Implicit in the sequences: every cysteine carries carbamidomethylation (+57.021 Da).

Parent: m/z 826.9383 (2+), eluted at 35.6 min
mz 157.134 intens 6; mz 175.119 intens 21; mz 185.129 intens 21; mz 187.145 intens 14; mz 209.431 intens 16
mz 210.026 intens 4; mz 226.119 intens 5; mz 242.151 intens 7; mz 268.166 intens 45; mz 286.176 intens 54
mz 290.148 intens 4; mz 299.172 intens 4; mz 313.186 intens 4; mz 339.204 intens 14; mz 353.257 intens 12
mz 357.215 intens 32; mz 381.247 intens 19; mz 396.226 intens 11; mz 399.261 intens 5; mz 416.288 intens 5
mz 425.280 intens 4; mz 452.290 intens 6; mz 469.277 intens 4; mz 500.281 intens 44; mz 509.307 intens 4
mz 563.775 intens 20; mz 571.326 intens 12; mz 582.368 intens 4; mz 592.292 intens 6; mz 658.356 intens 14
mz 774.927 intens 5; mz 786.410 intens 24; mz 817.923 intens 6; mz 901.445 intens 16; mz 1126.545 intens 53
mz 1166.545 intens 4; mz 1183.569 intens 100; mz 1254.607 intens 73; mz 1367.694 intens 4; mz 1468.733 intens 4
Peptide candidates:
  IATIAGPQDQSAPIDR	99%
Calculated mass: 1651.8529 Da; Error: +5.5 ppm; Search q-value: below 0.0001; Organism: Amycolatopsis mediterranei; Observed mass: 1651.862 Da; Residues the ladder does not order: I1-A2, P7-Q8, P13-I14
Identified fragments: 157.134 a2; 175.119 y1; 185.129 b2; 226.119 internal PQ; 242.151 internal IAG; 268.166 b3-18; 286.176 b3; 290.148 y2; 339.204 internal IAGP; 357.215 internal ATIA; 381.247 b4-18; 399.261 b4; 452.290 b5-18; 500.281 y4; 509.307 b6-18; 563.775 y10^2; 571.326 y5; 592.292 y11^2; 658.356 y6; 786.410 y7; 817.923 precursor-18^2; 901.445 y8; 1126.545 y10; 1166.545 y11-17; 1183.569 y11; 1254.607 y12; 1367.694 y13; 1468.733 y14

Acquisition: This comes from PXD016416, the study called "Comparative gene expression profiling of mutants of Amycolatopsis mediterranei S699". Sample organism: Amycolatopsis mediterranei S699. Recorded for this sample: material: cells. Enzyme: trypsin. Run on Q Exactive.